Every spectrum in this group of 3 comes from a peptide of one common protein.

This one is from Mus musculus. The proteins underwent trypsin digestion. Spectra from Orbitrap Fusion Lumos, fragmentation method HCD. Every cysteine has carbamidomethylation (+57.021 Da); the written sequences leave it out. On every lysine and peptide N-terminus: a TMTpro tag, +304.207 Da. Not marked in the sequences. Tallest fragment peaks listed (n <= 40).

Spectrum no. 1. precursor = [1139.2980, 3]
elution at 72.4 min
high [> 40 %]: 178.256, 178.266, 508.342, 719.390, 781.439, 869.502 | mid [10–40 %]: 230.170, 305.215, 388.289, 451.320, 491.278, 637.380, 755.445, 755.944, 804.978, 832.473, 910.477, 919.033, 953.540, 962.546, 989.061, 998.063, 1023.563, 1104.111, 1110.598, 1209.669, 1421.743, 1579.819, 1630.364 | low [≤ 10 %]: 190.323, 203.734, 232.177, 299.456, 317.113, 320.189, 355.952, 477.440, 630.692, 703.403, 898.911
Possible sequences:
#1 ADLDISGTKVEVSAPDVSIEGSEGK: firm
Explained peaks: whole tag (305.215), y1 (451.320), b2 (491.278), y2 (508.342), y3 (637.380), b4 (719.390), b9^2 (755.445), y5 (781.439), b10^2 (804.978), b5 (832.473), b11^2 (869.502), y6 (910.477), b12^2 (919.033), b13-H2O^2 (953.540), b13^2 (962.546), b14-H2O^2 (989.061), b14^2 (998.063), y7 (1023.563), b16^2 (1104.111), y8 (1110.598), y9 (1209.669), y11 (1421.743), y13 (1579.819)

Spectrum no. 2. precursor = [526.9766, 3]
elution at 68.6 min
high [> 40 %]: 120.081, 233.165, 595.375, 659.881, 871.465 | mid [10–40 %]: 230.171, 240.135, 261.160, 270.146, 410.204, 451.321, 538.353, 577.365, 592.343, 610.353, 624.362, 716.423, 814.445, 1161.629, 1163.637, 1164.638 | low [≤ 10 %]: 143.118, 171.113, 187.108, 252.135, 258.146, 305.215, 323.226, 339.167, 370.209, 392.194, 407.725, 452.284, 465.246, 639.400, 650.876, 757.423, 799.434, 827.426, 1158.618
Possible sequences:
#1 FGTFGGLGSK: firm
Explained peaks: immonium F (120.081), int GL-CO (143.118), int GL (171.113), int LGS-H2O (240.135), int LGS (258.146), whole tag (305.215), y1 (451.321), b1 (452.284), y2 (538.353), y3-H2O (577.365), b3-H2O (592.343), y3 (595.375), b3 (610.353), b4 (757.423), b5 (814.445), b6 (871.465)

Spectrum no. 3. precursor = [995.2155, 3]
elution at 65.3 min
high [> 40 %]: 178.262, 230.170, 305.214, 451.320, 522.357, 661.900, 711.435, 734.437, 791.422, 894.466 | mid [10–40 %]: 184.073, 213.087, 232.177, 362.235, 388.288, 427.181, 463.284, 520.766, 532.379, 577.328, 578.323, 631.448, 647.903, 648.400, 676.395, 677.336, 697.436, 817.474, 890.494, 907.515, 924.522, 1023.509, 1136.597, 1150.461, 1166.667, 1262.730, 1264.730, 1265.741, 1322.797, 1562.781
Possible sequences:
#1 GTNVDVKVPDVDLECPDAK: firm
Explained peaks: int PD (213.087), whole tag (305.214), b1 (362.235), int PDVD (427.181), y1 (451.320), b2 (463.284), y2 (522.357), int VK (532.379), b3 (577.328), int VKV (631.448), a4 (648.400), b7^2 (661.900), b4 (676.395), b8^2 (711.435), y4 (734.437), b5 (791.422), b10^2 (817.474), b6 (890.494), y5 (894.466), b12^2 (924.522), y6 (1023.509), y7 (1136.597), b7 (1322.797), y11 (1562.781)

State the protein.
AHNAK nucleoprotein (Ahnak, E9Q616).